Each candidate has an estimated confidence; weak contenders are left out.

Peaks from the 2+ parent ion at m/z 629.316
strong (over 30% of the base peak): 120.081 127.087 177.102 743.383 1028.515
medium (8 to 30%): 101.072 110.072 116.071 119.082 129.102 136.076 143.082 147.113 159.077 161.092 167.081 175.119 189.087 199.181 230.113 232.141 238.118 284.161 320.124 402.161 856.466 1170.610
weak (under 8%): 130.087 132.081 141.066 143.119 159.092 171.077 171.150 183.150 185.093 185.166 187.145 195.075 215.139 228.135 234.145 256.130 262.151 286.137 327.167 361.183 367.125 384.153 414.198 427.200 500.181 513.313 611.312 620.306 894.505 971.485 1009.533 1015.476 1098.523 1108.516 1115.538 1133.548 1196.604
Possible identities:
  TQGDIPWVEGR - 0.99
Molecular formula: C55H84N16O18
Theoretical neutral mass: 1256.6149 Da
Matched intensity: 34%
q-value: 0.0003
Protein: Acetyl-coenzyme A synthetase 2 (acsA2, Q9HV66)
Location: 220-230
Neutral mass: 1256.617 Da
Order not shown by the fragments: T1-Q2, P6-V8
Annotated peaks:
mz,ion
743.38,y(6)
1028.52,y(9)
230.11,b(2)
175.12,y(1)
856.47,y(7)
402.16,b(4)
101.07,immonium Q
232.14,y(2)
286.14,internal GDI
159.09,immonium W
971.49,y(8)
620.31,prec-H2O²⁺
384.15,b(4)-H2O
361.18,y(3)
414.20,internal QGDI

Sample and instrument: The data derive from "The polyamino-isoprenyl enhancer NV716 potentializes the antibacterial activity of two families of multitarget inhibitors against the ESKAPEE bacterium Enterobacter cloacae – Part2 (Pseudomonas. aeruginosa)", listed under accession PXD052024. The sample originates from Pseudomonas aeruginosa BWHPSA046. The sample: strain: PAO1; material: total cell lysate; extract: streptavidin enrichment of desthiobiotin-clicked proteins. The proteins underwent trypsin digestion. Recorded on Q Exactive Plus. Fragments with a clear isotope pattern were recalculated as singly charged ions.